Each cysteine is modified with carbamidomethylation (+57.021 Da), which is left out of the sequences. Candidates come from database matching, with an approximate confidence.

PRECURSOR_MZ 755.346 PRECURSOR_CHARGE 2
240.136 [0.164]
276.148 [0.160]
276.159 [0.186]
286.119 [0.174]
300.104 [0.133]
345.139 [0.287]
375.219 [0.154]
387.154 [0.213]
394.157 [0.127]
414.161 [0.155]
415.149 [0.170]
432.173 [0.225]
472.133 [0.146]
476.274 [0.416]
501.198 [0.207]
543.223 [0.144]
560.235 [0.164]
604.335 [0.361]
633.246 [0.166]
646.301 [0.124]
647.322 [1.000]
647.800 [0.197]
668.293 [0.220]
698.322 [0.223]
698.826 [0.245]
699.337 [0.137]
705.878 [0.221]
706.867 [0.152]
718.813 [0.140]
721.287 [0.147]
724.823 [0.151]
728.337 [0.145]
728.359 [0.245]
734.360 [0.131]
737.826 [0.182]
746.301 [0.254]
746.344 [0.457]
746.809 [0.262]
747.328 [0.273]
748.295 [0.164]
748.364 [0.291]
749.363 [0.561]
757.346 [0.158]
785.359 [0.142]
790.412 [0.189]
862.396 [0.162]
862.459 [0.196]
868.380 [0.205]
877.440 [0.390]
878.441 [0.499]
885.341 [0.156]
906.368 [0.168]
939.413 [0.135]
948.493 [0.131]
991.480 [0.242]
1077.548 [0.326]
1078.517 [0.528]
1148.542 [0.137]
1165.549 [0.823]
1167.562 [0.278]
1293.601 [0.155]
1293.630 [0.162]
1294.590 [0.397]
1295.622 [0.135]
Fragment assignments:
- 276.159: y2
- 375.219: y3
- 476.274: y4
- 604.335: y5
- 790.412: y6
- 877.440: y7
- 991.480: y8
- 1078.517: y9
- 1165.549: y10
- 1294.590: y11
- 647.800: y11++
- 698.322: y12++
- 345.139: b3
- 432.173: b4
- 633.246: b6
- 906.368: b8
- 1148.542: y10-NH3
- 414.161: b4-H2O
- 415.149: b4-NH3
- 501.198: b5-H2O
- 746.344: precursor-H2O++
- 698.826: y12++ iso1
Peptide call: NTESSNSWQTVEK, 0.99
PTMs: none
Elemental formula: C62H96N18O26
Theoretical neutral mass: 1508.6743 Da
Bond coverage: 11 of 12
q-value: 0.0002
Measured neutral mass: 1508.677 Da

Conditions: The sample analysed here came from Adineta vaga. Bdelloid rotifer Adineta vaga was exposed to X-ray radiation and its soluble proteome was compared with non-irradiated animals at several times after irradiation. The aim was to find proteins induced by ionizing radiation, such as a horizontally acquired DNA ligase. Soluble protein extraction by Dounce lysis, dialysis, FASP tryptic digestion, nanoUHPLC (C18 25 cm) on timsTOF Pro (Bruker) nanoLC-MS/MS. The sample: material: whole animal soluble protein extract. The protease used was trypsin. Instrument = timsTOF Pro.